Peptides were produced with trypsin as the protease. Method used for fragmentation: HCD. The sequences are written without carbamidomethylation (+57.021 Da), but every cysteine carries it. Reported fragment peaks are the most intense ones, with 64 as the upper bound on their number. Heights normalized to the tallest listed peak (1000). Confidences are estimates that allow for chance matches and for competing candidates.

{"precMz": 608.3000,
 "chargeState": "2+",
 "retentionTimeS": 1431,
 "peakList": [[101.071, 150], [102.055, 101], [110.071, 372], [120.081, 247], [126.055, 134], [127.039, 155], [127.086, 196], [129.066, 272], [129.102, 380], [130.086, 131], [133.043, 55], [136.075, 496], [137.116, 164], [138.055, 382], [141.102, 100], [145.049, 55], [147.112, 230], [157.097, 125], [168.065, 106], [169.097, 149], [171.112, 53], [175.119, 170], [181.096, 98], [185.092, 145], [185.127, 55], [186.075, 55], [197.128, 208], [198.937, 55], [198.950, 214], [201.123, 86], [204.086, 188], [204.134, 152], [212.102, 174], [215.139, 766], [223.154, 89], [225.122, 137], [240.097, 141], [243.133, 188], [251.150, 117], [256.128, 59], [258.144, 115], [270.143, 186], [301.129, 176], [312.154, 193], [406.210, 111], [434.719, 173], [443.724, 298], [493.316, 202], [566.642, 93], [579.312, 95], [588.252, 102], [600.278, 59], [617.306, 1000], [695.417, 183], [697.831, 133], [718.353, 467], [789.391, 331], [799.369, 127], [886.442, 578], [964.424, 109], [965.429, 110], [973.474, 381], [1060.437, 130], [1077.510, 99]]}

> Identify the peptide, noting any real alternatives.
EISPATPNMQK (confidence 90%)

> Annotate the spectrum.
Imm-Q at 101.07, a1+ at 102.06, y1-H2O+ at 129.10, y1-NH3+ at 130.09, internal-PA-CO at 141.10, y1+ at 147.11, internal-SP-CO at 157.10, internal-PA at 169.10, internal-SP at 185.09, internal-IS at 201.12, internal-PN at 212.10, a2+ at 215.14, b2-H2O+ at 225.12, b2+ at 243.13, internal-SPA at 256.13, y2-NH3+ at 258.14, internal-PAT at 270.14, b3-H2O+ at 312.15, y3+ at 406.21, y8-H2O++ at 434.72, y8++ at 443.72, y5-NH3+ at 600.28, y5+ at 617.31, y6+ at 718.35, y7+ at 789.39, y8+ at 886.44, y9+ at 973.47

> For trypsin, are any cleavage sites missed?
No, none.